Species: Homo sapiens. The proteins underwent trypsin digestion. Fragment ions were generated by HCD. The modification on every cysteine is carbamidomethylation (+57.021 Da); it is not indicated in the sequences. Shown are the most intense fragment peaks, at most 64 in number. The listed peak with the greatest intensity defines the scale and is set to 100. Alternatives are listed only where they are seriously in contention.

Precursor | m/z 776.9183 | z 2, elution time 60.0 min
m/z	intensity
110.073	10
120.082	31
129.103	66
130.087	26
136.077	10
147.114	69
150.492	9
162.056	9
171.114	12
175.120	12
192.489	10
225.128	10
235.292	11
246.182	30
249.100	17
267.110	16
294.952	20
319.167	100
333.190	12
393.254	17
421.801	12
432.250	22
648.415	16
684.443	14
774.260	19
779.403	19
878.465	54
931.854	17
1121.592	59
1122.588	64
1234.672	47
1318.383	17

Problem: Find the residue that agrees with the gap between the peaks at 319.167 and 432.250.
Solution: The gap comes to 113.083. The residue that fits is leucine or isoleucine (L/I), residue mass 113.084.

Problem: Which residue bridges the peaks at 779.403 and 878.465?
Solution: Delta = 99.062; match: valine (V) (residue mass 99.068).

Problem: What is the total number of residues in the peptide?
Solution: It contains 13 residues.

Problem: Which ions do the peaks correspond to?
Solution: imm. F (120.082), y1-H2O (129.103), y1-NH3 (130.087), imm. Y (136.077), y1 (147.114), y2 (246.182), b2 (319.167), y3 (393.254), b3 (432.250), y7 (779.403), y8 (878.465), y10 (1121.592), y10 iso1 (1122.588), y11 (1234.672)

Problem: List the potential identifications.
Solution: [Acetyl]-YILDKVEEGAFVK
Assignment confidence: secure
Not ruled out: none close